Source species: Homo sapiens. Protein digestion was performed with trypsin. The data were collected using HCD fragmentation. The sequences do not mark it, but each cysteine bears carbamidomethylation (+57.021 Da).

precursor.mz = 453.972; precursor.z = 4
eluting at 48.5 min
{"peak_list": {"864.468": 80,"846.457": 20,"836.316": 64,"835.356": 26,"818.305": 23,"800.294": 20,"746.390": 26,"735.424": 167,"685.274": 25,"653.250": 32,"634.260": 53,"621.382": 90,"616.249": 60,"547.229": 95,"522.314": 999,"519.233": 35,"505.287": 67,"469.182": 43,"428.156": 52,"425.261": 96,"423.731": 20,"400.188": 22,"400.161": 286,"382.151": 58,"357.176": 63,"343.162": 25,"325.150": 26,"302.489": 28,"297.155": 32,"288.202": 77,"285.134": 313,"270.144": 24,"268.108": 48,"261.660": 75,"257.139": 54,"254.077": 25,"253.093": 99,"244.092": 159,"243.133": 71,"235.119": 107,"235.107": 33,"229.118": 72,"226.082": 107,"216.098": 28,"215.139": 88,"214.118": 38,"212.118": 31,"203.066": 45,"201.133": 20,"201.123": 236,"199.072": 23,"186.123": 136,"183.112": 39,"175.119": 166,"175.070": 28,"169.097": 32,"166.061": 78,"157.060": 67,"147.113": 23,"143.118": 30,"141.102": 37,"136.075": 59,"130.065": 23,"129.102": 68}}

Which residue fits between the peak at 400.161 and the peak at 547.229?
The separation is 147.068, consistent with phenylalanine (F) at residue mass 147.068.

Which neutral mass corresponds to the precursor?
Take the m/z, subtract 1.00728, multiply what remains by 4, and you get 1811.859 Da.

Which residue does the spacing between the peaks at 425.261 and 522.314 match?
Spacing 97.053 -> proline (P), residue mass 97.053.

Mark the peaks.
175.119 y1
288.202 y2
425.261 y3
522.314 y4
261.660 y4^2
621.382 y5
735.424 y6
864.468 y7
285.134 b2
400.161 b3
547.229 b4
634.260 b5
836.316 b7
505.287 y4-NH3
846.457 y7-H2O
423.731 y7-H2O^2
382.151 b3-H2O
616.249 b5-H2O
818.305 b7-H2O
257.139 a2
519.233 a4
157.060 internal SS-H2O
175.070 internal SS
186.123 internal NV-CO
201.123 internal DL-CO
203.066 internal SD
214.118 internal NV
215.139 internal LE-CO
216.098 internal EN-CO
226.082 internal EN-H2O
229.118 internal DL
235.107 internal FS
235.119 internal PH
243.133 internal LE
244.092 internal EN
253.093 internal HD
325.150 internal ENV-H2O
343.162 internal ENV
357.176 internal LEN

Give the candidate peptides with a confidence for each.
FHDFSSDLENVPHLR
Match confidence: 99%